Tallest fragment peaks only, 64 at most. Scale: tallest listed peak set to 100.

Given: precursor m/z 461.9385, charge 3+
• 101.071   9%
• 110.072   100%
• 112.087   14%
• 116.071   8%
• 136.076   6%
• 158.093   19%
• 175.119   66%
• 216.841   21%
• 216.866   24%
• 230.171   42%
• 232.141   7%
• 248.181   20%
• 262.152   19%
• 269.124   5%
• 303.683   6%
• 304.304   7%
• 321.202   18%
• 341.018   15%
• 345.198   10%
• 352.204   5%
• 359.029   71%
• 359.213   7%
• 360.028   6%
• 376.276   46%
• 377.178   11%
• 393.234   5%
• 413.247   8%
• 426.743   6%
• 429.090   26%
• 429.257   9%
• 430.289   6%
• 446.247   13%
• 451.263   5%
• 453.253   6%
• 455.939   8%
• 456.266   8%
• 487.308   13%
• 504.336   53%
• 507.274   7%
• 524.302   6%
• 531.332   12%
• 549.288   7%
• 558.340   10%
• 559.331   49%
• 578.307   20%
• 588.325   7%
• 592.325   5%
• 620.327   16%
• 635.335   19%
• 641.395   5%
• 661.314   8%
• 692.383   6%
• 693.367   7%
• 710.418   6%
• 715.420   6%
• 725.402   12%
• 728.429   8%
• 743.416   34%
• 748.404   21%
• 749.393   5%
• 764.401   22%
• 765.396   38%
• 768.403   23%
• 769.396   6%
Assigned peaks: 376.276 = y1, 504.336 = y2, 641.395 = y3, 321.202 = y3²⁺, 728.429 = y4, 413.247 = y5²⁺, 359.213 = b1, 446.247 = b2, 559.331 = b3, 743.416 = b5, 487.308 = y2-NH3, 710.418 = y4-H2O, 725.402 = b5-H2O, 531.332 = a3, 715.420 = a5, 455.939 = p-H2O³⁺, 456.266 = p-NH3³⁺, 101.071 = imm. Q, 110.072 = imm. H, 230.171 = whole tag
Shortlist:
* [+229.1629]-ESLPSHQK[+229.1629] (confidence 99%)
Mass error: +0.9 ppm
Cleavages seen: 7 of 7
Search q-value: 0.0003

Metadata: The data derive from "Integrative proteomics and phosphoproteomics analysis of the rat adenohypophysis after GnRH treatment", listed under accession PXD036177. The sample was prepared from Rattus norvegicus. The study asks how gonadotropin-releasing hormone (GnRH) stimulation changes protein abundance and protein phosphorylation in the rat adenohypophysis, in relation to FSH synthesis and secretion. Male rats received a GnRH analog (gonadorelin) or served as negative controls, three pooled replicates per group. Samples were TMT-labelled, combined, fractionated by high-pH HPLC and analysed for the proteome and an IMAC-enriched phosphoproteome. The protein sample was treated with trypsin for digestion. Precursors were fragmented using HCD; instrument: Q Exactive HF.